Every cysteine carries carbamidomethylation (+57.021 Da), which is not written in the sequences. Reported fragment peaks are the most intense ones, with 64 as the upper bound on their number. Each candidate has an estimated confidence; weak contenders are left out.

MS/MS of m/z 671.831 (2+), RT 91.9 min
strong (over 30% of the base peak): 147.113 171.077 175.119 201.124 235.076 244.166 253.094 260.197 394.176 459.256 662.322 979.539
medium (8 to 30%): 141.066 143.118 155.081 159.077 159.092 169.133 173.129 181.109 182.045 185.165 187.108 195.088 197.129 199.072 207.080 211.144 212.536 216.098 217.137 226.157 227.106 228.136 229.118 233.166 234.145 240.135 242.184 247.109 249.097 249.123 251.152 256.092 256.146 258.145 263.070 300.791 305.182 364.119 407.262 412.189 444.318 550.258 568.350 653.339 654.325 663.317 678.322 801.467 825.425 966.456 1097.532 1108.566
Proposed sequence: M[Oxidation]SEGSYDIALIK (confidence 90%)
Modifications: oxidation on M1; Theoretical neutral mass: 1341.6486 Da; Share of listed intensity explained: 21%; Protein: Plasma kallikrein (Klkb1, P14272); Residues: 477-488; Organism: Rattus norvegicus; Stretches of unproven order: M1-S2, G4-I8, A9-L10
Matched peaks:
147.113 → y1 +K
260.197 → y2 +I
444.318 → y4 +AL
979.539 → y9
1108.566 → y10 +E
235.076 → b2 +M[Oxidation]S
364.119 → b3 +E
242.184 → y2-H2O
171.077 → b2-CH4SO
207.080 → a2
663.317 → p-NH3(2+)

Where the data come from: Species sampled: Rattus norvegicus. Recorded for this sample: strain: Sprague-Dawley; material: liver; treatment: disulfiram; dose: 100 mg/kg body weight; medium: standard diet; time: 12 weeks. Protein cleavage by trypsin. The instrument in this experiment was Q Exactive; ions were fragmented by HCD.